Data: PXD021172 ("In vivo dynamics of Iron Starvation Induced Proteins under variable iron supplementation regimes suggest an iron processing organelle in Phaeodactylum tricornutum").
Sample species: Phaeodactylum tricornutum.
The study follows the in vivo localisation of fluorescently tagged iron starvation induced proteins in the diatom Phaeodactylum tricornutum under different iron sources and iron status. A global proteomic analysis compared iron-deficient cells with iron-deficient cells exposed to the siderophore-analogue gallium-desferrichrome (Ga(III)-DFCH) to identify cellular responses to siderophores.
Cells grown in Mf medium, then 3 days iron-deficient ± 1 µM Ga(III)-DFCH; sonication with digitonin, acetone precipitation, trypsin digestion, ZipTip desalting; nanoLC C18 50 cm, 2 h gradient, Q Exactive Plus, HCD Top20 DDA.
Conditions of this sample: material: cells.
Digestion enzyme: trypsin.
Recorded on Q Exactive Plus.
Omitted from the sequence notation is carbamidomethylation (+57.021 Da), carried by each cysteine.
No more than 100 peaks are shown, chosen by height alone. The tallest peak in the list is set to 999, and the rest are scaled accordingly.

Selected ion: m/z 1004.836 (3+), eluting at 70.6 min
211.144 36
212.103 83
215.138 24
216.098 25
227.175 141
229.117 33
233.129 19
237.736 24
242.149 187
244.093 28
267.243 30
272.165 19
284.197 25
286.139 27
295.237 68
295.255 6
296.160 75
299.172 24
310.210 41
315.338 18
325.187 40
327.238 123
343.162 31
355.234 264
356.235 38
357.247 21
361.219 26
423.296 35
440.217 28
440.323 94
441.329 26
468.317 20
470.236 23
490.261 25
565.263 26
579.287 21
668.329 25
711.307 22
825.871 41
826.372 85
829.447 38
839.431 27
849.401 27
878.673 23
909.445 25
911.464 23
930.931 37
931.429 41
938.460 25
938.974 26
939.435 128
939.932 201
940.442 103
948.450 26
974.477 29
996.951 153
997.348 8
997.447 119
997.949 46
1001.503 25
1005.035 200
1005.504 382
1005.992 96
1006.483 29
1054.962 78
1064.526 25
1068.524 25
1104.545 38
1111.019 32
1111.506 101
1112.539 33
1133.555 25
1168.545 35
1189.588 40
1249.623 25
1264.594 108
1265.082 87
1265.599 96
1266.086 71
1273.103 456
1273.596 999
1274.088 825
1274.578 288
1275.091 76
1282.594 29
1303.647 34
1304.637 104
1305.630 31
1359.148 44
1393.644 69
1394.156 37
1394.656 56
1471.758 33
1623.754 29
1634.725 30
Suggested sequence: LLAGIPNLLDDQVPFGRDESENEEVSR - high, 90%
Modifications: none; Elemental formula: C129H206N36O47; Matched intensity: 52%; Bond coverage: 8 of 26; Source protein: Serine--tRNA ligase (PTTT1_LOCUS23093, A0A8J9X4W0); Species: Phaeodactylum tricornutum; Measured neutral mass: 3011.486 Da; Order not shown by the fragments: A3-G4, P6-D10, Q12-V13, P14-E23, V25-R27
Fragment matches: y3 361.219 | y4 490.261 | y14^2 825.871 | y16^2 939.435 | y17^2 996.951 | y22^2 1273.103 | b2 227.175 | b4 355.234 | b5 468.317 | a4 327.238 | a5 440.323 | LAG internal 242.149 | IPN internal 325.187 | DQV internal 343.162 | DQVP internal 440.217 | PNLLDD internal 668.329 | b4 iso1 356.235 | a5 iso1 441.329 | y16^2 iso1 939.932 | y17^2 iso1 997.447 | y17^2 iso2 997.949 | y22^2 iso1 1273.596 | y22^2 iso2 1274.088